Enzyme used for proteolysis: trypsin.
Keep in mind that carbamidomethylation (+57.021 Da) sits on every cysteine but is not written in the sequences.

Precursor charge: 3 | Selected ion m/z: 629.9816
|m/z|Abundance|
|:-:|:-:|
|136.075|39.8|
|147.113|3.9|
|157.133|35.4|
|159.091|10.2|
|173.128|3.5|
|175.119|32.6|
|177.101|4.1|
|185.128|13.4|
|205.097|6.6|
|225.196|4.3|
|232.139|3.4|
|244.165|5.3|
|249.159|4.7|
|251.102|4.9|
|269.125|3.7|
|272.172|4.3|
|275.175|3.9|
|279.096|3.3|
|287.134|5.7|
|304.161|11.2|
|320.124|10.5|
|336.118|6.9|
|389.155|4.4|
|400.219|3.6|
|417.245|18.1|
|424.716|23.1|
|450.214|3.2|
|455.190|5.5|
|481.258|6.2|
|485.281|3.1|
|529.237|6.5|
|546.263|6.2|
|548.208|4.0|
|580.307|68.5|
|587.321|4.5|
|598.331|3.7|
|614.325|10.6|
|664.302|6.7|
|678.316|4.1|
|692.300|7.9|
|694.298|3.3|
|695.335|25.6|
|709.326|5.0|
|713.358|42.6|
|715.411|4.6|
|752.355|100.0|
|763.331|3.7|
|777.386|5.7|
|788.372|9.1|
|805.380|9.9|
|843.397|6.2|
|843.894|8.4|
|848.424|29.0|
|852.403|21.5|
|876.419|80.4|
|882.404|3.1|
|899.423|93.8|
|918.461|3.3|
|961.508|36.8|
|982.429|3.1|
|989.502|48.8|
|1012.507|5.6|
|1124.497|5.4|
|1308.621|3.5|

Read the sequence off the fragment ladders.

The precursor at m/z 629.9816 with charge 3+ has a neutral mass of 1886.923 Da.

The y series is read from the C-terminus and starts from water plus a proton (19.018):
y1 175.119: +156.101 = R
y2 304.161: +129.042 = E
y3 417.245: +113.084 = L/I
y4 580.307: +163.062 = Y
y5 695.335: +115.028 = D
y6 752.355: +57.020 = G
y7 899.423: +147.068 = F
y8 1012.507: +113.084 = L/I
Step from the last y ion to MH+: 875.42 = an unread stretch

b ions: N-terminus first, starting mass one proton (1.007):
b2 185.128: +184.121 = maybe A + L/I; order not shown
b 598.331: +413.203 = an unread stretch
b 713.358: +115.027 = D
b 876.419: +163.061 = Y
b 989.502: +113.083 = L/I
b 1308.621: +319.119 = an unread stretch

What the steps support is {184.121}{413.203}DYLFGDYLER; they leave the rest open. Read L as L or I.

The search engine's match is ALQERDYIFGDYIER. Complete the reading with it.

184.121: AL, 184.121 by calculation
413.203: QER, 413.202 by calculation
The peptide's calculated mass is 1886.916 Da.

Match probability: 99%
Peaks accounted for:
| m/z | ion |
|---|---|
| 136.075 | immonium Y |
| 157.133 | a2 |
| 175.119 | y1 |
| 177.101 | int. FG-CO |
| 185.128 | b2 |
| 205.097 | int. FG |
| 251.102 | int. DY-CO |
| 279.096 | int. DY |
| 287.134 | y2-NH3 |
| 304.161 | y2 |
| 320.124 | int. FGD |
| 336.118 | int. GDY |
| 400.219 | y3-NH3 |
| 417.245 | y3 |
| 450.214 | y7^2+ |
| 529.237 | int. QERD |
| 580.307 | y4 |
| 598.331 | b5 |
| 695.335 | y5 |
| 713.358 | b6 |
| 752.355 | y6 |
| 788.372 | y12^2+ |
| 843.397 | y13-H2O^2+ |
| 843.894 | y13-NH3^2+ |
| 848.424 | a7 |
| 852.403 | y13^2+ |
| 876.419 | b7 |
| 882.404 | y7-NH3 |
| 899.423 | y7 |
| 961.508 | a8 |
| 989.502 | b8 |
| 1012.507 | y8 |
| 1308.621 | b11 |